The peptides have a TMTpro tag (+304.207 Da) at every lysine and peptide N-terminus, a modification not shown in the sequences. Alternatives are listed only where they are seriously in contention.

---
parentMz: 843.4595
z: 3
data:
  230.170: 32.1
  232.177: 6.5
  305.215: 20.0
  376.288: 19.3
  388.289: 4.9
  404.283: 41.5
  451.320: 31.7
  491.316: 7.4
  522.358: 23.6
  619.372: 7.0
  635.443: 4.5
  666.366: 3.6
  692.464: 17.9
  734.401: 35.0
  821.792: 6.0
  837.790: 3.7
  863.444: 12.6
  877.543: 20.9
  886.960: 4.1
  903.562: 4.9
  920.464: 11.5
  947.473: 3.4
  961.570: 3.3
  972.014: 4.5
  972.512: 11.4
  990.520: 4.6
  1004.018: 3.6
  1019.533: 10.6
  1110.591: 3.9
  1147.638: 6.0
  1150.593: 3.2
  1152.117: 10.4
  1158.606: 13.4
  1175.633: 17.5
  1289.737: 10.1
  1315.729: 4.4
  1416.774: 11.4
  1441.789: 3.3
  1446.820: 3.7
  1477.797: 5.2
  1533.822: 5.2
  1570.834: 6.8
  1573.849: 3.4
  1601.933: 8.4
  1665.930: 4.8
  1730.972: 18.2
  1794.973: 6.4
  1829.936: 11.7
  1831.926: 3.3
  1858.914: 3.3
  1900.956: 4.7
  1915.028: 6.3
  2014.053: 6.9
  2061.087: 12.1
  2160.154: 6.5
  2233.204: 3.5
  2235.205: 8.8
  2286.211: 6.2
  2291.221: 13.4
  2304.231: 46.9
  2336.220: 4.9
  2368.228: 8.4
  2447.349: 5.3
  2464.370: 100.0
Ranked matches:
1. VSQDEGVRPSTTM[Oxidation]QGLAK (95%)
Theoretical neutral mass: 2527.3561 Da | Intensity explained: 49% | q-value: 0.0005 | Precursor neutral mass: 2527.357 Da | Peptide ends: one end was not made by the enzyme
Labelled peaks: {"whole tag": 305.215, "a(1)": 376.288, "b(1)": 404.283, "y(1)": 451.320, "b(2)": 491.316, "y(2)": 522.358, "b(3)": 619.372, "y(3)": 635.443, "y(4)": 692.464, "b(4)": 734.401, "precursor-NH3 3+": 837.790, "b(5)": 863.444, "y(6)-CH4SO": 903.562, "b(6)": 920.464, "b(15) 2+": 947.473, "b(16) 2+": 1004.018, "b(7)": 1019.533, "a(8)": 1147.638, "b(8)-NH3": 1158.606, "b(8)": 1175.633, "y(10)-CH4SO": 1289.737, "y(13)-CH4SO": 1601.933, "y(13)": 1665.930, "y(14)-CH4SO": 1730.972, "y(14)": 1794.973, "b(15)-CH4SO": 1829.936, "b(17)-CH4SO": 2014.053, "y(17)-CH4SO": 2061.087}

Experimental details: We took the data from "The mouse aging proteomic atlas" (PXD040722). The sample was obtained from Mus musculus. enzyme=trypsin. Analysis was carried out on Orbitrap Fusion Lumos.